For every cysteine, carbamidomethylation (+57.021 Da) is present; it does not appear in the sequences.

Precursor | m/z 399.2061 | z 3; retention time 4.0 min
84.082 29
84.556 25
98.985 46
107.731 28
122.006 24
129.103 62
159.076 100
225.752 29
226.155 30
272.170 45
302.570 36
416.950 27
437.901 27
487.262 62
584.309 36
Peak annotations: 272.170 [y2 +PR] | 487.262 [y4 +SQ] | 584.309 [y5 +P] | 159.076 [a2] | 226.155 [PK internal] | 84.082 [immonium K-NH3]
Candidate sequences:
1. DAPKEAPSQPR - 0.90
Formula: C50H82N16O18; Protein match: Hyaluronan/mRNA-binding protein domain-containing protein (ASPBRDRAFT_51804, A0A1L9UWQ5); Organism: Aspergillus brasiliensis; Precursor neutral mass: 1194.596 Da; Order not fixed by the main ion series: D1-A6, S8-Q9, P10-R11

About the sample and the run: The origin of the sample is Aspergillus brasiliensis CBS 101740. The digestion used trypsin. Spectrometer: Q Exactive HF.